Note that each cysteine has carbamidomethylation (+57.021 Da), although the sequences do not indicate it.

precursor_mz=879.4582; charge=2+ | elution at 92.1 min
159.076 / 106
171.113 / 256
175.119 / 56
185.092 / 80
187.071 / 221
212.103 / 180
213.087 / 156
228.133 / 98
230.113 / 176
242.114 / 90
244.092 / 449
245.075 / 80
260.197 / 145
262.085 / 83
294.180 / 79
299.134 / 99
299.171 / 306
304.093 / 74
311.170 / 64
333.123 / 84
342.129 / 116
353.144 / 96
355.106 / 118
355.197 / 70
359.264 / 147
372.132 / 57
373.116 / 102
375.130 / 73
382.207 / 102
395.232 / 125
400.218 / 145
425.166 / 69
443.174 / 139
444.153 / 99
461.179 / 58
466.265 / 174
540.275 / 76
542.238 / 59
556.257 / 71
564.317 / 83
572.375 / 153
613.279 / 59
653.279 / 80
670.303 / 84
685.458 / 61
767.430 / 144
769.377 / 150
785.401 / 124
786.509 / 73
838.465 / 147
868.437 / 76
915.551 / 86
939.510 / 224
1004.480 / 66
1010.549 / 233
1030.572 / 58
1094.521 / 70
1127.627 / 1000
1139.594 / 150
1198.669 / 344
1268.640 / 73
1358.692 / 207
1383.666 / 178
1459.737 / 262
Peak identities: 260.20 [y(2)], 359.26 [y(3)], 572.38 [y(5)], 685.46 [y(6)], 786.51 [y(7)], 915.55 [y(8)], 1030.57 [y(9)], 1127.63 [y(10)], 564.32 [y(10)++], 1198.67 [y(11)], 1358.69 [y(12)], 1459.74 [y(13)], 171.11 [b(2)], 299.17 [b(3)], 400.22 [b(4)], 785.40 [y(14)-H2O++], 382.21 [b(4)-H2O], 542.24 [b(5)-H2O], 613.28 [b(6)-H2O], 185.09 [int(PD-CO)], 212.10 [int(QT-H2O)], 213.09 [int(PD)], 228.13 [int(VQ)], 230.11 [int(QT)], 245.08 [int(DE)], 262.09 [int(TC)], 333.12 [int(TCA)], 342.13 [int(PDE)], 443.17 [int(PDET)], 444.15 [int(CAPD)], 461.18 [int(QTCA)], 556.26 [int(PDETL)], 670.30 [int(PDETLN)]
Best match: AVQTCAPDETLNVVLK, 99%
Calculated monoisotopic mass: 1756.9029 Da; Backbone bonds with an ion: 12 of 15; Observed mass: 1756.902 Da
Apparently also in the isolation window: DAGMDEEATASTIATFK, charge 2, m/z 879.40; its peaks: 187.07 [b(2)], 244.09 [b(3)], 294.18 [y(2)], 375.13 [b(4)], 466.27 [y(4)], 767.43 [y(7)], 838.47 [y(8)], 939.51 [y(9)], 1010.55 [y(10)], 1139.59 [y(11)], 1268.64 [y(12)], 1383.67 [y(13)]

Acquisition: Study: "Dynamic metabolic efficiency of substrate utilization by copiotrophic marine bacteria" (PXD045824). The study covers Alteromonas macleodii and Ruegeria pomeroyi DSS-3. Recorded for this sample: strain: DSS-3; material: cells; medium: acetate. Proteolysis: trypsin. The peptides were measured on Orbitrap Fusion.